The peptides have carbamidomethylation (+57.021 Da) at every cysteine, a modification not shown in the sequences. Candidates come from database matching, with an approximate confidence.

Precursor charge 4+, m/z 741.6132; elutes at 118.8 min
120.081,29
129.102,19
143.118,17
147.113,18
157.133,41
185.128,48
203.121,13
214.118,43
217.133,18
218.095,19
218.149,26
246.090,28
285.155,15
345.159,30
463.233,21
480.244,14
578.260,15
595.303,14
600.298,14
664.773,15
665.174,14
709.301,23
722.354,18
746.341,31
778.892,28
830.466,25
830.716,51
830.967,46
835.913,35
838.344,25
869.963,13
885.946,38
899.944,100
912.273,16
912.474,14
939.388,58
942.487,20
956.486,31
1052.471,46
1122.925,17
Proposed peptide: SRGGSVSDAGGAADRVINQILTEMDGMGAK - 90%
Calculated mass: 2962.4237 Da | Error: +0.0 ppm | Share of listed intensity explained: 48% | Bonds covered: 13 of 29 | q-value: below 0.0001 | Source protein: vesicle-fusing ATPase (LOC113505390, A0A7E5WSU8) | Location: 584-613 | Species: Trichoplusia ni | Order not fixed by the main ion series: S1-D8, A9-V16, G26-G28
Explained peaks:
129.102 → y1-H2O
147.113 → y1
218.149 → y2
246.090 → internal-GMG
463.233 → y5
578.260 → y6
600.298 → b19 3+
709.301 → y7
722.354 → b16 2+
746.341 → b8
778.892 → b17 2+
835.913 → b18 2+
838.344 → y8
899.944 → b19 2+
939.388 → y9
956.486 → b20 2+
1052.471 → y10

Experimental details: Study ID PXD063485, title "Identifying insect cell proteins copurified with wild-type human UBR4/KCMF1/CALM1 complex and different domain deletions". The sample is from Trichoplusia ni. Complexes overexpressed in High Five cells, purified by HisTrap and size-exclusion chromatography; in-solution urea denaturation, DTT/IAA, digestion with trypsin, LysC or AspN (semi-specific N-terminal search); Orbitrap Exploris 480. Experimental condition: strain: High Five cells; material: purified recombinant human UBR4/KCMF1/CALM1 complex with copurified insect proteins; extract: HisTrap affinity and size-exclusion purification. Proteolysis was carried out with trypsin. These are HCD spectra acquired on Orbitrap Exploris 480.